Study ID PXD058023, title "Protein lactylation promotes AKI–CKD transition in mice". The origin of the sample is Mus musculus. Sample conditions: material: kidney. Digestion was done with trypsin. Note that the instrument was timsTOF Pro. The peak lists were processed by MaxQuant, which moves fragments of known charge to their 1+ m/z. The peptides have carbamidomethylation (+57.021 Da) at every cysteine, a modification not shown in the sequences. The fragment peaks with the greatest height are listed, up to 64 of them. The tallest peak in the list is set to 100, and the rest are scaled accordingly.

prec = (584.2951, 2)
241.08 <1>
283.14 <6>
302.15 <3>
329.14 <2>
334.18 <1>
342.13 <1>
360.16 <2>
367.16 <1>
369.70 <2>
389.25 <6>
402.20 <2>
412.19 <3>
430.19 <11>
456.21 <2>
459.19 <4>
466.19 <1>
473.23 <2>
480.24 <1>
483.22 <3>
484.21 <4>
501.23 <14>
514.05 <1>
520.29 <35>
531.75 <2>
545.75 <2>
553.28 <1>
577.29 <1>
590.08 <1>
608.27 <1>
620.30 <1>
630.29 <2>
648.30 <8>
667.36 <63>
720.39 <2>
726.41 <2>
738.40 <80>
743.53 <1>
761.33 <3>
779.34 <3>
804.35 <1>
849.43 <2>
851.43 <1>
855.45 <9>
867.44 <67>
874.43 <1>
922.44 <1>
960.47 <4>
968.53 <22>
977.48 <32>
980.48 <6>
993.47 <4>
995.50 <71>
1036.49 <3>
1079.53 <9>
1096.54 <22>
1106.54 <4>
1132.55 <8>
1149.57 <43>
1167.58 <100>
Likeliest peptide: ATQEAFMK(+86.04)R - good, 90%
Calculated monoisotopic mass: 1166.5754 Da; Explained intensity: 79%; Bond coverage: 8 of 8; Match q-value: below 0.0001; Protein: Fructose-bisphosphate aldolase B (Aldob, Q91Y97); Neutral mass: 1166.576 Da
Labelled peaks: 389.25: y2, 520.29: y3, 667.36: y4, 334.18: y4(2+), 738.40: y5, 369.70: y5(2+), 867.44: y6, 995.50: y7, 1096.54: y8, 430.19: b4, 501.23: b5, 648.30: b6, 779.34: b7, 993.47: b8, 849.43: y6-H2O, 977.48: y7-H2O, 283.14: b3-H2O, 412.19: b4-H2O, 483.22: b5-H2O, 484.21: b5-NH3, 630.29: b6-H2O, 761.33: b7-H2O, 473.23: a5, 620.30: a6, 1167.58: parent, 329.14: int QEA